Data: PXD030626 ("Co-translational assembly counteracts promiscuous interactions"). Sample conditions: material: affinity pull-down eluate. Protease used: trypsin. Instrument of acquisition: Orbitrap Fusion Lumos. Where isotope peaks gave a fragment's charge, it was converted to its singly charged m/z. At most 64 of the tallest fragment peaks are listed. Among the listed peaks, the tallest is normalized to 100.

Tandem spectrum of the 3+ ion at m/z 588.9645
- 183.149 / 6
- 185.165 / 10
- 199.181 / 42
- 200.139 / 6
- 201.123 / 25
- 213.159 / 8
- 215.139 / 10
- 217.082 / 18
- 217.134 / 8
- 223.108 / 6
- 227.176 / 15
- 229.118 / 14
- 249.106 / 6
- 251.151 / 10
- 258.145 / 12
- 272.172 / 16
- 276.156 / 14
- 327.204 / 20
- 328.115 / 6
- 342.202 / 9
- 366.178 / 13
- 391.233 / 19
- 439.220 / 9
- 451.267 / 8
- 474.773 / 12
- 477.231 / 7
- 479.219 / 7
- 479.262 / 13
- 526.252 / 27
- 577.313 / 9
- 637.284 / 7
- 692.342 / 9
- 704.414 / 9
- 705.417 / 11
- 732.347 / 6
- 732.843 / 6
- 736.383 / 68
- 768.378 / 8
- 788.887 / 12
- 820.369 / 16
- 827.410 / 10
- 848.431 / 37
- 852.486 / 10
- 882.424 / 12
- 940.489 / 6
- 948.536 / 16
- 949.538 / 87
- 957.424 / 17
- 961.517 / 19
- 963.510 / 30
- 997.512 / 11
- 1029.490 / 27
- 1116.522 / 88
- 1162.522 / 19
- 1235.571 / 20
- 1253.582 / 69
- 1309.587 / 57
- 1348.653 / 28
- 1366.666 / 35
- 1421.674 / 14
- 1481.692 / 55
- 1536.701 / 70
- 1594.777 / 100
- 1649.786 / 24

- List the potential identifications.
  GLIDLHSFNLESYEK
Match confidence: 0.99

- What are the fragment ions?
  y2 = 276.156 | y3 = 439.220 | y4 = 526.252 | y6 = 768.378 | y7 = 882.424 | y8 = 1029.490 | y9 = 1116.522 | y10 = 1253.582 | y11 = 1366.666 | y12 = 1481.692 | y13 = 1594.777 | b9 = 997.512 | y2-H2O = 258.145 | y5-H2O = 637.284 | y10-H2O = 1235.571 | y11-H2O = 1348.653 | y12-H2O 2+ = 732.347 | y12-NH3 2+ = 732.843 | y13-H2O 2+ = 788.887 | internal-LID = 342.202 | internal-DLH = 366.178 | internal-IDLH = 479.262

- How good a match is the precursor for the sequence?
  The m/z calculates to 588.9649, so the error is -0.8 ppm.

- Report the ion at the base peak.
  The ion at m/z 1594.777 is y13, corresponding to the last 13 residues (IDLHSFNLESYEK), charge 1+.